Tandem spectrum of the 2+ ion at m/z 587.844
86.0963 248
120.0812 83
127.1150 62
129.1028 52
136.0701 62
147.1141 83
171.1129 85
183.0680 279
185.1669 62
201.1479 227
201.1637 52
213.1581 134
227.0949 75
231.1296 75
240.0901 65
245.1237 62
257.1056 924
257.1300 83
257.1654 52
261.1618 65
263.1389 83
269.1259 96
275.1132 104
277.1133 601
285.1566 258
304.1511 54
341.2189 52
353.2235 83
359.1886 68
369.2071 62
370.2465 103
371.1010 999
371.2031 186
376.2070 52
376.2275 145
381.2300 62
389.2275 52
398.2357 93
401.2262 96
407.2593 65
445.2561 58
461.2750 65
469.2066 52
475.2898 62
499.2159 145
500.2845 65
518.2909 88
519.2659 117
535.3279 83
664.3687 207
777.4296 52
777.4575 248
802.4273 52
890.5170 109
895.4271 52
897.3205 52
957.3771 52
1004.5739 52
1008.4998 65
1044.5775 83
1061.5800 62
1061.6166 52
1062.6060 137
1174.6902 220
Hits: {"IGNLLEQFLK": "high, 99%"}
Modifications: none | Explained intensity: 28% | Cleavages seen: 8 of 9 | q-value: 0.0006
Peak assignments: [(147.11, "y1"), (407.26, "y3"), (535.33, "y4"), (664.37, "y5"), (777.46, "y6"), (389.23, "y6²⁺"), (890.52, "y7"), (1004.57, "y8"), (1061.62, "y9"), (171.11, "b2"), (285.16, "b3"), (398.24, "b4"), (129.10, "y1-H2O"), (518.29, "y4-NH3"), (1044.58, "y9-NH3"), (257.17, "a3"), (370.25, "a4"), (1174.69, "precursor"), (341.22, "int NLL"), (86.10, "imm L/I"), (120.08, "imm F")]

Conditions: Species sampled: Schistosoma haematobium. Sample details: run type: fraction series; strain: Egyptian strain; extract: OFFGEL fraction, trypsin digest; fraction: 10. The proteins underwent trypsin digestion. What were the spectra measured on? TripleTOF 5600.